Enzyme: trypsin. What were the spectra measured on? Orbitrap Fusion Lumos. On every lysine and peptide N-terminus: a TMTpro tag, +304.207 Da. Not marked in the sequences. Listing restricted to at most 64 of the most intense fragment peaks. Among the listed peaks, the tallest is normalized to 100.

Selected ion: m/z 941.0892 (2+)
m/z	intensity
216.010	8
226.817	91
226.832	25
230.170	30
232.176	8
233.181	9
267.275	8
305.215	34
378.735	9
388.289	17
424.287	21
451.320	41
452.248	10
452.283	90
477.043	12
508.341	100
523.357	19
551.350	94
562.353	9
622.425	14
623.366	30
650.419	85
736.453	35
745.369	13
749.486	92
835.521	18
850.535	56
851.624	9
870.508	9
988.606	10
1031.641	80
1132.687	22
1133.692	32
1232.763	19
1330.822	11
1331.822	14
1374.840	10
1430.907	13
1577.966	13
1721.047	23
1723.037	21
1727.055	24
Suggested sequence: FVVVTPVVLN(deam)GK - confident, 99%
Mods: deamidation on N10
Molecular formula: C77[13C]14H151N15[15N]4O22
Theoretical neutral mass: 1880.1632 Da
Error: +0.3 ppm
Backbone bonds with an ion: 10 of 11
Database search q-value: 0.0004
Protein match: PilZ domain-containing protein (Bd2524, Q6MK86)
Residues: 133-144
Species: Bdellovibrio bacteriovorus
Observed mass: 1880.164 Da
Fragment annotation:
305.215 whole tag
424.287 a1
451.320 y1
452.283 b1
508.341 y2
523.357 a2
551.350 b2
622.425 a3
623.366 y3
650.419 b3
736.453 y4
749.486 b4
835.521 y5
850.535 b5
1031.641 y7
1132.687 y8
1330.822 y10
1331.822 y10 isotope